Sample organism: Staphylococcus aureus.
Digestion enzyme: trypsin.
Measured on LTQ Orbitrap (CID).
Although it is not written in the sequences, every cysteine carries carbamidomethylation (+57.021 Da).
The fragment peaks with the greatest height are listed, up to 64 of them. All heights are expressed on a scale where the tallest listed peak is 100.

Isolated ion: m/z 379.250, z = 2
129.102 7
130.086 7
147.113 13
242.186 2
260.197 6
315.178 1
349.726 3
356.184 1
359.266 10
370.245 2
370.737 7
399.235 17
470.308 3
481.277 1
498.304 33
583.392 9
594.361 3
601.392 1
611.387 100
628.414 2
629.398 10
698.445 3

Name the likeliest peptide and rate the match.
KAQAVIK
Confidence in the match: good

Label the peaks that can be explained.
129.102 y1-H2O+
130.086 y1-NH3+
147.113 y1+
242.186 y2-H2O+
260.197 y2+
359.266 y3+
370.245 prec-H2O++
370.737 prec-NH3++
399.235 b4+
470.308 a5+
481.277 b5-NH3+
498.304 b5+
583.392 a6+
594.361 b6-NH3+
611.387 b6+
629.398 y6+